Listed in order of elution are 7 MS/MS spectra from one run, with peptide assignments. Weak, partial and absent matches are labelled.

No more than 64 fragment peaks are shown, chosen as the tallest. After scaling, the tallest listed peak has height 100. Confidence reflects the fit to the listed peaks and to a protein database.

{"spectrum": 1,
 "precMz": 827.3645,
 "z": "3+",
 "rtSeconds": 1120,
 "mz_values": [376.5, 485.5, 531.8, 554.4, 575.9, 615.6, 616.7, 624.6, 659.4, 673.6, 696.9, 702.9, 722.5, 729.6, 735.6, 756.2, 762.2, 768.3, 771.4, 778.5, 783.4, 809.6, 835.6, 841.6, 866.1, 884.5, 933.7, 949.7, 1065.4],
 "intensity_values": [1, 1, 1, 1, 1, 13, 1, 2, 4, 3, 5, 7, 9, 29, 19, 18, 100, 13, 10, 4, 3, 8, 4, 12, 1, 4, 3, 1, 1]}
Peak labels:
615.6  y4
841.6  y6
485.5  b2
554.4  b3-H3PO4
659.4  b9-H3PO4 2+
771.4  b11-H3PO4 2+
884.5  b13-H3PO4 2+
616.7  y4 M+1
Ranking:
1. [TMT6plex]-RVS[Phospho]S[Phospho]SRSVS[Phospho]GS[Phospho]PEPAAK[TMT6plex]: 40%
2. [TMT6plex]-RVS[Phospho]SS[Phospho]RSVS[Phospho]GS[Phospho]PEPAAK[TMT6plex]: 30%
3. [TMT6plex]-RVSS[Phospho]S[Phospho]RSVS[Phospho]GS[Phospho]PEPAAK[TMT6plex]: 10%
Same sequence; the site is what is uncertain.

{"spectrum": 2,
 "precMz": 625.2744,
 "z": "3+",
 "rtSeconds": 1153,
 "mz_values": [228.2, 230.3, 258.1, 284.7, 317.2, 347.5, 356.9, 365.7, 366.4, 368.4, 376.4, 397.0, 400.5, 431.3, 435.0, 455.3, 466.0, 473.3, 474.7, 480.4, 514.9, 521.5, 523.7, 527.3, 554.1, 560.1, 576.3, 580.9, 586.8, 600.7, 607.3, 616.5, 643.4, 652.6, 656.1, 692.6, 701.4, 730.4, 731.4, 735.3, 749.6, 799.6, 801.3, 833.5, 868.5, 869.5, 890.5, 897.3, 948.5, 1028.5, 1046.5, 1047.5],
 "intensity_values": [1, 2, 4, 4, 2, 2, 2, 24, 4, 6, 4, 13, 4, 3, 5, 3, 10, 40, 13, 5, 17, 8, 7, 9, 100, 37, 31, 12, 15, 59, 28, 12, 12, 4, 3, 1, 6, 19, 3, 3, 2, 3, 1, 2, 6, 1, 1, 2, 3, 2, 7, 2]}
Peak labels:
376.4  y1
473.3  y2
730.4  y4
365.7  y4 2+
521.5  y7 2+
833.5  b4
799.6  y5-H3PO4
400.5  y5-H3PO4 2+
284.7  b3-H3PO4 2+
735.3  b4-H3PO4
368.4  b4-H3PO4 2+
397.0  b5-H3PO4 2+
480.4  b6-H2O 2+
1046.5  b7-H3PO4
523.7  b7-H3PO4 2+
731.4  y4 M+1
1047.5  b7-H3PO4 M+1
Ranking:
1. [TMT6plex]-RS[Phospho]LS[Phospho]GSS[Phospho]PC[Carbamidomethyl]PK[TMT6plex]: 70%
2. [TMT6plex]-RS[Phospho]LS[Phospho]GS[Phospho]SPC[Carbamidomethyl]PK[TMT6plex]: 20%
Same sequence; the site is what is uncertain.

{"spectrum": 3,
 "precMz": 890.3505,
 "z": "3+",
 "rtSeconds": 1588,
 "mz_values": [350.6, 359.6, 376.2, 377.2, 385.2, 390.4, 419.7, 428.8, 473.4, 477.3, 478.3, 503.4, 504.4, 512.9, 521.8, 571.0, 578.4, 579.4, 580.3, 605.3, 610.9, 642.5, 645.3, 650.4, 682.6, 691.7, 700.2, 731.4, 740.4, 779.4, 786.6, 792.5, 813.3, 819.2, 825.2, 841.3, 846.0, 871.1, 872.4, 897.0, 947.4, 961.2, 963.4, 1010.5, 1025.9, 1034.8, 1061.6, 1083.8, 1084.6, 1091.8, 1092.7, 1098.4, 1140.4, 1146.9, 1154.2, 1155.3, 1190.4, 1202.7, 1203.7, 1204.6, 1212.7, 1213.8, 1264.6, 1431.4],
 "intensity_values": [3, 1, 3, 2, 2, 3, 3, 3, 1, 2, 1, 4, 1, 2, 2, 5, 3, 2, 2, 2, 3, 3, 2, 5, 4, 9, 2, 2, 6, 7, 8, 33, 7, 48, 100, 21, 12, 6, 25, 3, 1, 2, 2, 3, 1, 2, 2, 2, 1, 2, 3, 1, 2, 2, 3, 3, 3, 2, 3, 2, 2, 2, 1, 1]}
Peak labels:
503.4  y4
650.4  y5
779.4  y6
1190.4  y9
571.0  b8 2+
740.4  b11 2+
1010.5  b15 2+
963.4  y8-H3PO4
1092.7  y9-H3PO4
1264.6  y11-H3PO4
428.8  b6-H3PO4 2+
605.3  b9-H3PO4 2+
691.7  b11-H3PO4 2+
731.4  b11-H2O 2+
897.0  b14-H3PO4 2+
1091.8  b17-H3PO4 2+
504.4  y4 M+1
Ranking:
1. [TMT6plex]-SRINS[Phospho]SGES[Phospho]GDES[Phospho]DEFLQSR: 70%
2. [TMT6plex]-SRINSS[Phospho]GES[Phospho]GDES[Phospho]DEFLQSR: 20%
3. [TMT6plex]-S[Phospho]RINSSGES[Phospho]GDES[Phospho]DEFLQSR: 5%
Same sequence; the site is what is uncertain.

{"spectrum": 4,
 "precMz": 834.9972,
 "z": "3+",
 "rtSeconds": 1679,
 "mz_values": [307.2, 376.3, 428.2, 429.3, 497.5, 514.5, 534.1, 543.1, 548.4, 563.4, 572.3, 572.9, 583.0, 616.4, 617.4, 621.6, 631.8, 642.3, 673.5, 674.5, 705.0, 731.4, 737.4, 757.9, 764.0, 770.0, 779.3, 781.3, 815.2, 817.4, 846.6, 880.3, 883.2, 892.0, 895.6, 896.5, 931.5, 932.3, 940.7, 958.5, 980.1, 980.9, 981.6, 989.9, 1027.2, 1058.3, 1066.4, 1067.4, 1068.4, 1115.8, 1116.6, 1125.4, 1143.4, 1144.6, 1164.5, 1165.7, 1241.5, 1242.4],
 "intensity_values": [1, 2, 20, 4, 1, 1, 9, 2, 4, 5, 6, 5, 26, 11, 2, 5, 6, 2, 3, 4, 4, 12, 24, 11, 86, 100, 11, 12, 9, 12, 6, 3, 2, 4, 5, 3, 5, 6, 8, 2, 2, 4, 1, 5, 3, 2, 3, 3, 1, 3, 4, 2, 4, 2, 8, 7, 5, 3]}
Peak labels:
428.2  y4
779.3  y7
880.3  y8
1241.5  y11
705.0  y12 2+
895.6  y15 2+
958.5  b6
548.4  b7 2+
1143.4  y11-H3PO4
572.3  y11-H3PO4 2+
616.4  b4-H3PO4
1164.5  b8-H3PO4
583.0  b8-H3PO4 2+
1066.4  b17-H3PO4 2+
429.3  y4 M+1
617.4  b4-H3PO4 M+1
1242.4  y11 M+1
Ranking:
1. [TMT6plex]-AM[Oxidation]VS[Phospho]PFHS[Phospho]PPS[Phospho]TPSS[Phospho]PGVR: 45%
2. [TMT6plex]-AM[Oxidation]VS[Phospho]PFHS[Phospho]PPST[Phospho]PSS[Phospho]PGVR: 40%
3. [TMT6plex]-AM[Oxidation]VS[Phospho]PFHS[Phospho]PPS[Phospho]TPS[Phospho]SPGVR: 5%
4. [TMT6plex]-AM[Oxidation]VS[Phospho]PFHS[Phospho]PPST[Phospho]PS[Phospho]SPGVR: 5%
Same sequence; the site is what is uncertain.

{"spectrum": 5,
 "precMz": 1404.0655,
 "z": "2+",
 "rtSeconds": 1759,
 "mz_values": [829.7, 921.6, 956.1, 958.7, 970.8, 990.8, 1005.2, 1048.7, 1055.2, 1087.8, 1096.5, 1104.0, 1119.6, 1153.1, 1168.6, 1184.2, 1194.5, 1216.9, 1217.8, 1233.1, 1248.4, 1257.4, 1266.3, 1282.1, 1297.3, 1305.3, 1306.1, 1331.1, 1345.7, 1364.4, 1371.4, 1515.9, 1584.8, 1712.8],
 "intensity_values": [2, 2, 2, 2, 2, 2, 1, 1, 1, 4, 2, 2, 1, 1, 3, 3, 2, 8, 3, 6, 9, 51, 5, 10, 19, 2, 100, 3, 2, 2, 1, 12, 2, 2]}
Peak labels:
1168.6  y16 2+
1233.1  y17 2+
829.7  b3
958.7  b4
1087.8  b5
1216.9  b6
1345.7  b7
1515.9  b9
970.8  b12 2+
1194.5  y9-H3PO4
1364.4  y11-H3PO4
1184.2  y17-H3PO4 2+
1584.8  b10-H3PO4
921.6  b12-H3PO4 2+
1282.1  b17-H3PO4 2+
Ranking:
1. [TMT6plex]-LEK[TMT6plex]EEEEGIS[Phospho]QES[Phospho]S[Phospho]EEEQ: 95%
Modifications: a TMT 6/10/11-plex tag on the N-terminus, a TMT 6/10/11-plex tag on K3, phosphorylation on S10, phosphorylation on S13 and phosphorylation on S14; Mass error: -0.0 ppm; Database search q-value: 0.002

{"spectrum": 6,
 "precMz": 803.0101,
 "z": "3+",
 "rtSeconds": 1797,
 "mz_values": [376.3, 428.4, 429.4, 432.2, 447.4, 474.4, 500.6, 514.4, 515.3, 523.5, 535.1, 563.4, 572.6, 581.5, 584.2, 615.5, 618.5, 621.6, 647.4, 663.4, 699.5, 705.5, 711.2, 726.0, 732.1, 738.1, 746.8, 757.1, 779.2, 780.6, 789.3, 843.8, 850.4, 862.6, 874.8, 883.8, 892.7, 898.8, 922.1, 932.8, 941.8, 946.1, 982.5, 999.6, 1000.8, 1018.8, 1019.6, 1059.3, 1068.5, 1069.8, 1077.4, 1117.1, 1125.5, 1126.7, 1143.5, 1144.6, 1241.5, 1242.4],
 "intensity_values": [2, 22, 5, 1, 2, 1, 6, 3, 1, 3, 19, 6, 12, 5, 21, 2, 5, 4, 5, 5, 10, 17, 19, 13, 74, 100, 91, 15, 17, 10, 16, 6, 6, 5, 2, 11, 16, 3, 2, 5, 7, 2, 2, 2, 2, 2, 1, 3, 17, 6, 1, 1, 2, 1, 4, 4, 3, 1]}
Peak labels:
428.4  y4
699.5  y7
1241.5  y11
621.6  y11 2+
618.5  b4
862.6  b6
999.6  b7
1143.5  y11-H3PO4
1068.5  b8-H3PO4
535.1  b8-H3PO4 2+
941.8  b15-H3PO4 2+
1018.8  b17-H3PO4 2+
572.6  y10 2+ or y11-H3PO4 2+
584.2  y6-H2O or b8 2+
429.4  y4 M+1
1242.4  y11 M+1
Ranking:
1. [TMT6plex]-AMVSPFHS[Phospho]PPS[Phospho]T[Phospho]PSSPGVR: 40%
2. [TMT6plex]-AMVSPFHS[Phospho]PPST[Phospho]PSS[Phospho]PGVR: 25%
3. [TMT6plex]-AMVSPFHS[Phospho]PPST[Phospho]PS[Phospho]SPGVR: 20%
4. [TMT6plex]-AMVSPFHS[Phospho]PPS[Phospho]TPSS[Phospho]PGVR: 5%
Same sequence; the site is what is uncertain.

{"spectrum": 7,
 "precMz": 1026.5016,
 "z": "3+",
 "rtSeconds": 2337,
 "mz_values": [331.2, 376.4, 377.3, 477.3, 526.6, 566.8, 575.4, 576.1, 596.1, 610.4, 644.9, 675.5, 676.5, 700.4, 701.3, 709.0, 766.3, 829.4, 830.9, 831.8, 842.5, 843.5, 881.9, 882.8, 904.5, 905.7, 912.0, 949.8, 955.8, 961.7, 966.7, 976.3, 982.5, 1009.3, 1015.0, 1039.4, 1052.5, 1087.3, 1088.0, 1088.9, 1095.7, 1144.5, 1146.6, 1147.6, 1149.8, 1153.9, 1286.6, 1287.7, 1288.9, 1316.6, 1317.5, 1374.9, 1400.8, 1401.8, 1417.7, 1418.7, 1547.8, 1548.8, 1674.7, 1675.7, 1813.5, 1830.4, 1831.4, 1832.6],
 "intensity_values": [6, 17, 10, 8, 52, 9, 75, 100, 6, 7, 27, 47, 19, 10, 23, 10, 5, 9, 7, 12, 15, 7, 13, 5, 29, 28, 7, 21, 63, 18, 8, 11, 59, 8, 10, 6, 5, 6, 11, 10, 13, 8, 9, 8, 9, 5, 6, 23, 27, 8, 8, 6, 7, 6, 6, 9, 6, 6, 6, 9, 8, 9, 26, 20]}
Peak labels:
376.4  y1
477.3  y2
675.5  y4
842.5  y5
955.8  y6
1052.5  y7
1149.8  y8
575.4  y8 2+
766.3  y11 2+
830.9  y12 2+
966.7  y15 2+
331.2  b1
904.5  b6
1146.6  b8
1417.7  b11
881.9  b14 2+
700.4  b11-H2O 2+
526.6  y8-H3PO4 2+ or y7 2+
676.5  y4 M+1
843.5  y5 M+1
1147.6  b8 M+1
Ranking:
1. [TMT6plex]-TPS[Phospho]PLVLEGTIEQSS[Phospho]PPLS[Phospho]PTTK[TMT6plex]: 80%
2. [TMT6plex]-TPS[Phospho]PLVLEGTIEQS[Phospho]SPPLS[Phospho]PTTK[TMT6plex]: 10%
3. [TMT6plex]-T[Phospho]PSPLVLEGTIEQSS[Phospho]PPLS[Phospho]PTTK[TMT6plex]: 5%
Same sequence; the site is what is uncertain.

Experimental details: The sample derives from Homo sapiens. The study asks which protein expression and phosphorylation changes follow microtubule depolymerization by vincristine in G1-phase primary acute lymphoblastic leukemia cells. Elutriated G1 cells were treated with vehicle or vincristine for 12 h, with or without palbociclib pretreatment to block death induction, in biological triplicate and measured by TMT-multiplexed phosphoproteomics and total proteomics. Conditions of this sample: strain: ALL-5 primary acute lymphoblastic leukemia cells; material: cells (G1 phase, elutriated); health: acute lymphoblastic leukemia; medium: Iscove's Modified Dulbecco's Medium with supplements; extract: phosphopeptide enriched (TiO2 and Fe-NTA). The proteins had been digested by trypsin. Analysis was carried out on Orbitrap Fusion Lumos. MS2 resolution: low (0.5 m/z tolerance).